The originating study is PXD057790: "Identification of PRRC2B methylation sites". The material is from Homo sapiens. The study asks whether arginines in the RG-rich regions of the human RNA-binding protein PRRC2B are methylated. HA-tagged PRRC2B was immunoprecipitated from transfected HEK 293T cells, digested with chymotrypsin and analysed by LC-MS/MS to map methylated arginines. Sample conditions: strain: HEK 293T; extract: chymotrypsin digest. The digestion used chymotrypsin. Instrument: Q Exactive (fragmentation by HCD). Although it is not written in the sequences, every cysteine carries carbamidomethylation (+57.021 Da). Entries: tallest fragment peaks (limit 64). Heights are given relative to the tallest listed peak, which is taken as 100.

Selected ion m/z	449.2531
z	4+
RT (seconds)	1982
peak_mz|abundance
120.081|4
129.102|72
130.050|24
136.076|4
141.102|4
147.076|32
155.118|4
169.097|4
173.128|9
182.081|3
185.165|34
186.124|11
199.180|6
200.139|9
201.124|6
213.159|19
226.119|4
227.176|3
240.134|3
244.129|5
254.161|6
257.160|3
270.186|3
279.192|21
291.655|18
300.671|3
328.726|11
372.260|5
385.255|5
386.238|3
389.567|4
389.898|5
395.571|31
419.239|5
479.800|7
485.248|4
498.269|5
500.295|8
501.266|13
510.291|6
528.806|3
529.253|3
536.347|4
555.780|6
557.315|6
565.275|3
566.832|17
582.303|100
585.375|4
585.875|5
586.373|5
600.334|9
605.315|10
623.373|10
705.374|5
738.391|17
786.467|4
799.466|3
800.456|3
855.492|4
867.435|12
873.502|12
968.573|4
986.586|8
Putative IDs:
#1 GKAKSIVDKEGVPRFY (99%)
Observed mass: 1792.983 Da; Stretches of unproven order: G1-K2, S5-I6, R14-F15
Explained peaks: y4+ 582.303 | y4++ 291.655 | y6+ 738.391 | y7+ 867.435 | b2+ 186.124 | y10++ 605.315 | internal-VPRF 500.295 | y9++ 555.780 | b11++ 557.315 | y8++ 498.269 | b4+ 385.255 | y12++ 705.374 | Imm-Y 136.076 | b2-NH3+ 169.097 | y3+ 485.248 | b6+ 585.375 | b3-H2O++ 120.081 | y1+ 182.081 | b3+ 257.160 | y4-NH3+ 565.275 | b10++ 528.806 | b8+ 799.466 | b3-NH3+ 240.134